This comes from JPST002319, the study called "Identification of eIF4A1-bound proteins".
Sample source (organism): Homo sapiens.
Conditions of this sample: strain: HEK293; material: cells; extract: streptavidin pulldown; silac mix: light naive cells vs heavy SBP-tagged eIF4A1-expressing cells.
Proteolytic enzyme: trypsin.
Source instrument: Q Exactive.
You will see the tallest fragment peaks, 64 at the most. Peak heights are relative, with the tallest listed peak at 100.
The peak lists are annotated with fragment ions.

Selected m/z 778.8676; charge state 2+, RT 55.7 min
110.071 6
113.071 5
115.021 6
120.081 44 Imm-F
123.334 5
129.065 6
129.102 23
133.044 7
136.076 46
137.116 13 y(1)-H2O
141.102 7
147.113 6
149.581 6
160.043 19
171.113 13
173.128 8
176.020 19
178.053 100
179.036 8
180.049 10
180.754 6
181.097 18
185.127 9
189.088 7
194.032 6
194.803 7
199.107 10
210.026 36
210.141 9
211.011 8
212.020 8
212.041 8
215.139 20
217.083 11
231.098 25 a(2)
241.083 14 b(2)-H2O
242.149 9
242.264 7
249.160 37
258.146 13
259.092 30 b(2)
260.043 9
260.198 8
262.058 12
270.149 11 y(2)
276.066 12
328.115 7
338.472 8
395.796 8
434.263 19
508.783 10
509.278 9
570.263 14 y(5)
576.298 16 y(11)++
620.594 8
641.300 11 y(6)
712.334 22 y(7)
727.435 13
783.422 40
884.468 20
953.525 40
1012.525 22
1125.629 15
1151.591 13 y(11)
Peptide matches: {"EEFPTLQAAGDQDK(+8.01)": "likely, 70%"}
Neutral mass: 1555.721 Da